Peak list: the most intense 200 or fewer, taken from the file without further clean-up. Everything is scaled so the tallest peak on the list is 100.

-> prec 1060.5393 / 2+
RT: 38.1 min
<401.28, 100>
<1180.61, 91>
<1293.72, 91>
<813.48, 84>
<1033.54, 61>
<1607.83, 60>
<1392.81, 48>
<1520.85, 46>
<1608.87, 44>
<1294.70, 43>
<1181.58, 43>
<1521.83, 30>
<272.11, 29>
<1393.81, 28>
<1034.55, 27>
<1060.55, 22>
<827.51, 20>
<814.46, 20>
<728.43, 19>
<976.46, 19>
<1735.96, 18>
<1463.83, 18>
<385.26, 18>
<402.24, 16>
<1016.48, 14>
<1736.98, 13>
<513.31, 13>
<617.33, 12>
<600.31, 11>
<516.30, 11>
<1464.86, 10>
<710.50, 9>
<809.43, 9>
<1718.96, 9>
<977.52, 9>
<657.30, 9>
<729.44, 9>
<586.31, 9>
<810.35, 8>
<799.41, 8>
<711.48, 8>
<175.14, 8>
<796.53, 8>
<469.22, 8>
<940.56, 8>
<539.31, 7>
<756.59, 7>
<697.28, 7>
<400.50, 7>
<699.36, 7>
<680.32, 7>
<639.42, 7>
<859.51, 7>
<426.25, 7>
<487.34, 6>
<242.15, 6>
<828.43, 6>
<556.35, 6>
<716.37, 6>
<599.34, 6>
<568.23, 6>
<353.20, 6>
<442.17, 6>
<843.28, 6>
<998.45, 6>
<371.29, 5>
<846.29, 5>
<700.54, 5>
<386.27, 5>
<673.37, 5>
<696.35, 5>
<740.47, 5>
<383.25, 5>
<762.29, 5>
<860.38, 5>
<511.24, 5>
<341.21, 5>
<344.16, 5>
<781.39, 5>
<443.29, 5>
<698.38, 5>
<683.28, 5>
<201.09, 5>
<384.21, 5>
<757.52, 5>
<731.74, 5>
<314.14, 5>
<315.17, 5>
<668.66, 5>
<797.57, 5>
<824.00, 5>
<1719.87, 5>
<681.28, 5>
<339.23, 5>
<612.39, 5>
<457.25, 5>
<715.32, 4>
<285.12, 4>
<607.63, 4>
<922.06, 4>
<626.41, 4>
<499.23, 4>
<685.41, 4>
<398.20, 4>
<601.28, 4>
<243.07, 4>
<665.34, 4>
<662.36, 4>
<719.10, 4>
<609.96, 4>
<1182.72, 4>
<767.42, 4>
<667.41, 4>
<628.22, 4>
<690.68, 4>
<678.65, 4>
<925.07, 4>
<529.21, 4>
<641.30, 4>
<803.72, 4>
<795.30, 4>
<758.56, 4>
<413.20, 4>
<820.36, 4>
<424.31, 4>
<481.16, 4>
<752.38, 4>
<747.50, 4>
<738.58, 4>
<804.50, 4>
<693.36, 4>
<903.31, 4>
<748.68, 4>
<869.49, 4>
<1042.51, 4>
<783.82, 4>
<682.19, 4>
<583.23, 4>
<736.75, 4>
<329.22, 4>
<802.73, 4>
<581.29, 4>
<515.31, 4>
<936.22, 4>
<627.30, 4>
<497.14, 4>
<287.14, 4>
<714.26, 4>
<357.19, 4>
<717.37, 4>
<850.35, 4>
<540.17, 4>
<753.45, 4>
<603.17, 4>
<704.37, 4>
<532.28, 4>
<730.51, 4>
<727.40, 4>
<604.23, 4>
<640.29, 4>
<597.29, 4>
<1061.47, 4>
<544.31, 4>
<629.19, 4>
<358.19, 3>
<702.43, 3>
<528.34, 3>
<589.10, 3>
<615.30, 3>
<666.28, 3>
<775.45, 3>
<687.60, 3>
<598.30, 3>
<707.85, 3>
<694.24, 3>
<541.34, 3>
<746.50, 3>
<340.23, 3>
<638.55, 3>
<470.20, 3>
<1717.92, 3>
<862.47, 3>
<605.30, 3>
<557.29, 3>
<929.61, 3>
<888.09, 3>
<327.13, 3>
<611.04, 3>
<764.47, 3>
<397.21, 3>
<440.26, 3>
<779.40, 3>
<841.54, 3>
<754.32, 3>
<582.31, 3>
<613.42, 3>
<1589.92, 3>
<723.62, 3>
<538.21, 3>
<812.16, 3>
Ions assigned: 175.14 y1, 401.28 y3, 516.30 y4, 617.33 y5, 716.37 y6, 813.48 y7, 976.46 y8, 1033.54 y9, 1180.61 y10, 1293.72 y11, 1392.81 y12, 1463.83 y13, 1520.85 y14, 1607.83 y15, 1735.96 y16, 272.11 b3, 385.26 b4, 513.31 b5, 657.30 b7, 728.43 b8, 827.51 b9, 940.56 b10, 383.25 y3-H2O, 499.23 y4-NH3, 599.34 y5-H2O, 699.36 y6-NH3, 1717.92 y16-H2O, 1718.96 y16-NH3, 639.42 b7-H2O, 710.50 b8-H2O, 809.43 b9-H2O, 799.41 a9, 600.31 b6 or y5-NH3, 386.27 b4 iso1, 402.24 y3 iso1, 717.37 y6 iso1, 729.44 b8 iso1, 814.46 y7 iso1, 828.43 b9 iso1, 977.52 y8 iso1, 1034.55 y9 iso1, 1181.58 y10 iso1, 1294.70 y11 iso1, 1393.81 y12 iso1, 1464.86 y13 iso1, 1521.83 y14 iso1, 1608.87 y15 iso1, 1736.98 y16 iso1
Leading candidate: AAELQSGAVIFGYPVTDPER 0.99
Modified residues: none
Molecular formula: C95H146N24O31
Calculated monoisotopic mass: 2119.0586 Da
Intensity explained: 63%
Bonds covered: 16 of 19
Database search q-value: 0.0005
Precursor neutral mass: 2119.064 Da
Residues whose order the peaks leave open: A1-E3, P18-E19

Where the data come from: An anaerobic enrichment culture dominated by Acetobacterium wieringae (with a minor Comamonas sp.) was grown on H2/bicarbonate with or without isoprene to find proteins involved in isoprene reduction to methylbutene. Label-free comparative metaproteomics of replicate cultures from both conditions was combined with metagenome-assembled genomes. Conditions of this sample: organism: enrichment culture (Acetobacterium wieringae and Comamonas sp.); material: cells; medium: H2/bicarbonate minimal medium; treatment: isoprene; time: 10 days. The proteins underwent trypsin digestion. The spectra come from Orbitrap Fusion Lumos, and fragmentation was by HCD. Fragment tolerance: 0.5 m/z.